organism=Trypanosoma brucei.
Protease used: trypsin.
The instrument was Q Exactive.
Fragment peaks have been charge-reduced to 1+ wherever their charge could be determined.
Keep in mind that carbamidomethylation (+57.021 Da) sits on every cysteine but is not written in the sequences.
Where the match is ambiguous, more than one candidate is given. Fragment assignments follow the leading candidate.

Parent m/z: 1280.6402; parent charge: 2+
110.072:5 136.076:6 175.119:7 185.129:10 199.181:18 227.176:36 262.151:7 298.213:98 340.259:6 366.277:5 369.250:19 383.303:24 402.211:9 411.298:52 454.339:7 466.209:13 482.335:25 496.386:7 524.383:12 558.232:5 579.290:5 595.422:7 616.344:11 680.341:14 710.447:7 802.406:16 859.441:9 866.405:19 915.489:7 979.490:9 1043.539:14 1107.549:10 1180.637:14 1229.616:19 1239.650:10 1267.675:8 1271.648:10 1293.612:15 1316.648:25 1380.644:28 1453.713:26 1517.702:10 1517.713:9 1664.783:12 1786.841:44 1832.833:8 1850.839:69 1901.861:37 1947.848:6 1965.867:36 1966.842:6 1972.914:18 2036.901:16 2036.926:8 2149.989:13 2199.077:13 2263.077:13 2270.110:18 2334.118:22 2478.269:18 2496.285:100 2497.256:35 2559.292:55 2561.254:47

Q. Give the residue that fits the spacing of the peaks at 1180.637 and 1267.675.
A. gap=87.038; residue=serine (S); residue mass=87.032

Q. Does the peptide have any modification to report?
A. Yes. To be listed: deamidation on N7 and oxidation on M22.

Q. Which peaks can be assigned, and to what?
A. 175.119 y(1), 262.151 y(2), 466.209 y(4), 579.290 y(5), 680.341 y(6), 866.405 y(8), 979.490 y(9), 1107.549 y(10), 1293.612 y(12), 1380.644 y(13), 1517.702 y(14), 1664.783 y(15), 1850.839 y(17), 1965.867 y(18), 2036.901 y(19), 2149.989 y(20), 2263.077 y(21), 2334.118 y(22), 227.176 b(2), 298.213 b(3), 411.298 b(4), 524.383 b(5), 595.422 b(6), 710.447 b(7), 1180.637 b(11), 1267.675 b(12), 402.211 y(4)-CH4SO, 616.344 y(6)-CH4SO, 802.406 y(8)-CH4SO, 915.489 y(9)-CH4SO, 1229.616 y(12)-CH4SO, 1316.648 y(13)-CH4SO, 1453.713 y(14)-CH4SO, 1786.841 y(17)-CH4SO, 1832.833 y(17)-H2O, 1901.861 y(18)-CH4SO, 1947.848 y(18)-H2O, 1972.914 y(19)-CH4SO, 2199.077 y(21)-CH4SO, 2270.110 y(22)-CH4SO, 199.181 a(2), 383.303 a(4), 496.386 a(5), 1271.648 precursor-H2O^2, 185.129 int IA, 369.250 int ALLA, 110.072 immonium H

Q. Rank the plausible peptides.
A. LIALLAN[+0.9840]GEFHSGEQLGETLGM[+15.9949]SR [99%]

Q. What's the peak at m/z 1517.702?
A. The signal at m/z 1517.702 corresponds to y(14), namely the last 14 residues (HSGEQLGETLGMSR), charge 1+.

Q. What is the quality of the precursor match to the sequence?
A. Error in ppm: +0.8 (calculated m/z 1280.6392).

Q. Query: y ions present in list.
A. y1, y2, y4, y5, y6, y8, y9, y10, y12, y13, y14, y15, y17, y18, y19, y20, y21 and y22.